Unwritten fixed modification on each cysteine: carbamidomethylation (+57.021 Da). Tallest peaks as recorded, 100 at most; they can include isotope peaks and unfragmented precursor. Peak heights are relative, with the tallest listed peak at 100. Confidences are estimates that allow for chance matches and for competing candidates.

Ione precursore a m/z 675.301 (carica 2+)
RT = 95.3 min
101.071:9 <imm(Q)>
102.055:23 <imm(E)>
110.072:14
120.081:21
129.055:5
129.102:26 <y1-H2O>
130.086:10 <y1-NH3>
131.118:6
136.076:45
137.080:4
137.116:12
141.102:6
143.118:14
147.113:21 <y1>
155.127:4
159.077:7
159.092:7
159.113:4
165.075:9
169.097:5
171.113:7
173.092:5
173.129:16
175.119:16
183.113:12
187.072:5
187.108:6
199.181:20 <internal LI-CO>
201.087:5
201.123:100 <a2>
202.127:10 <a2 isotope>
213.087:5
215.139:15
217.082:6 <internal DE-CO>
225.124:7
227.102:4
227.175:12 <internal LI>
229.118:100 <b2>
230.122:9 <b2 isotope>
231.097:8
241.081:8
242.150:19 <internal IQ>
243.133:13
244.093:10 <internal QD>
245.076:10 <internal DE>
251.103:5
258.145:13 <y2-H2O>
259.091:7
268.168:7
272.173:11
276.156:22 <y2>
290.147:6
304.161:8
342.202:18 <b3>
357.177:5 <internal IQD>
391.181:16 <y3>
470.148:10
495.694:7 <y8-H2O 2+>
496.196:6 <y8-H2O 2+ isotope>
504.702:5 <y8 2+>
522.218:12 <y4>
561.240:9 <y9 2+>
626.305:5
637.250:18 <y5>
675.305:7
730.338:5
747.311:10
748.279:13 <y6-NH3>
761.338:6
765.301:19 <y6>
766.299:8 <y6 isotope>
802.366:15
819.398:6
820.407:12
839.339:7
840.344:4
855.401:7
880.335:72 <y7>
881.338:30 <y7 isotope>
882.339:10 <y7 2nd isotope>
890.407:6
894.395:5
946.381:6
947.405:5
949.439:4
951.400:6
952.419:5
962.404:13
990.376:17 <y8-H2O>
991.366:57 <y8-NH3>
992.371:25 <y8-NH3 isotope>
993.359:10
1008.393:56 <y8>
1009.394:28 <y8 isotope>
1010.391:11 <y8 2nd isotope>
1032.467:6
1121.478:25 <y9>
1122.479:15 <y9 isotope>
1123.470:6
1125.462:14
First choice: DLIQDQN(deam)MDEK, 0.99
Elemental formula: C54H88N14O24S
Theoretical neutral mass: 1348.5817 Da
Cleavages seen: 9 of 10
Species: Homo sapiens
Measured neutral mass: 1348.587 Da
Order not fixed by the main ion series: D1-L2

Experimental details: Species of origin: Homo sapiens. Recorded for this sample: material: prostate tissue, FFPE radical prostatectomy; extract: whole cell protein extract, FASP digest; method: super-SILAC spike-in, SAX fractionation, Q Exactive. Digestion protease: trypsin. Fragmentation used: HCD.